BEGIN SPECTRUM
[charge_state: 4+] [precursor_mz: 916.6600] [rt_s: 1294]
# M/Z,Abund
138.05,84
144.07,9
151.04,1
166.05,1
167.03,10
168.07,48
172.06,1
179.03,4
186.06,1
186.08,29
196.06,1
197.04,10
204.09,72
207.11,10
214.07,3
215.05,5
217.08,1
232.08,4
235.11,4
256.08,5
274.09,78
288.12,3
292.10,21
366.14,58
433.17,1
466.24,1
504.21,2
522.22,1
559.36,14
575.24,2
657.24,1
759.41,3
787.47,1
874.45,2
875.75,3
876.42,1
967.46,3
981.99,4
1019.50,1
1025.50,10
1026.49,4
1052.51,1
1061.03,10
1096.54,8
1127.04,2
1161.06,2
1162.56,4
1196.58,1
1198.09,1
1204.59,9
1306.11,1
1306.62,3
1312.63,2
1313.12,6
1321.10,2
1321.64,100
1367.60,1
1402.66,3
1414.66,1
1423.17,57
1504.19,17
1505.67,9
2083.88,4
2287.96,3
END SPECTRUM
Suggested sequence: SFSEAASQSTESTERQELDSARLL with O-linked sugar of composition HexNAc2Hex2NeuAc1 (+1021.360 Da); the site is not settled (prob. 0.90)
Marked peaks:
- 138.05: ox HexNAc fragment
- 144.07: ox HexNAc fragment
- 168.07: ox HexNAc-2H2O
- 186.08: ox HexNAc-H2O
- 204.09: ox HexNAc
- 207.11: a2
- 217.08: int SE
- 235.11: b2
- 274.09: ox NeuAc-H2O
- 288.12: int SEA
- 292.10: ox NeuAc
- 366.14: ox HexHexNAc
- 433.17: b4-18
- 504.21: b5-18
- 522.22: b5
- 559.36: y5
- 575.24: b6-18
- 657.24: ox HexHexNAcNeuAc
- 759.41: y13(2+)
- 787.47: y7
- 874.45: y15(2+)
- 981.99: y17(2+)
- 1025.50: y18(2+)
- 1052.51: y19-17(2+)
- 1061.03: y19(2+)
- 1096.54: y20(2+)
- 1161.06: y21(2+)
- 1204.59: y22(2+)
- 1321.64: Y0(2+)
- 1423.17: Y1(2+)
- 2083.88: b19

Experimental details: The sample comes from Mus musculus. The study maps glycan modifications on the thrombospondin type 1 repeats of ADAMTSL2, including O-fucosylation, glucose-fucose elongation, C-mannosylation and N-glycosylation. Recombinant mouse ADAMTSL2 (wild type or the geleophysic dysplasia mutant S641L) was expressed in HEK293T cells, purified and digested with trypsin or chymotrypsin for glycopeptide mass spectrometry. The sample: strain: HEK293T (expression host); material: purified recombinant ADAMTSL2-Myc-6xHis protein. Proteins were digested with chymotrypsin. Instrument = Q Exactive; fragmentation = HCD.